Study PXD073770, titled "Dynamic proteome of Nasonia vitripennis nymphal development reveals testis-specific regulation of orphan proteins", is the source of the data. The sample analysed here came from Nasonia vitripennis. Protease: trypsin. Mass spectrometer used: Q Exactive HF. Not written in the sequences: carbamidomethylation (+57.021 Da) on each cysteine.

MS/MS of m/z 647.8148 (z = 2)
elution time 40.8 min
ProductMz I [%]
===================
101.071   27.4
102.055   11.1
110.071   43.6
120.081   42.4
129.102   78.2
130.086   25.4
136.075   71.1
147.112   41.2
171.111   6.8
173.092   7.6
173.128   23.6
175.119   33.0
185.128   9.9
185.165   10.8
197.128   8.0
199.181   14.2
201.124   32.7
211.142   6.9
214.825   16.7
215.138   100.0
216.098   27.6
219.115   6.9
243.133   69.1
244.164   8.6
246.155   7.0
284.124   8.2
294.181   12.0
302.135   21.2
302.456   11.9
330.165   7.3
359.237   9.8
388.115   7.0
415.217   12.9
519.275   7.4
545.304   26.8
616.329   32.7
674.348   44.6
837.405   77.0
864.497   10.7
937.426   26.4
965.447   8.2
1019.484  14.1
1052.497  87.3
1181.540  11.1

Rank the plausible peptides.
LESQYEADLAR
Posterior probability: 99%

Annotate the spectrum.
101.07 is imm. Q; 102.06 is imm. E; 136.08 is imm. Y; 175.12 is y1; 185.13 is LA internal; 215.14 is a2; 216.10 is SQ internal; 243.13 is b2; 246.16 is y2; 330.17 is b3; 359.24 is y3; 545.30 is y5; 674.35 is y6; 837.41 is y7; 1052.50 is y9; 1181.54 is y10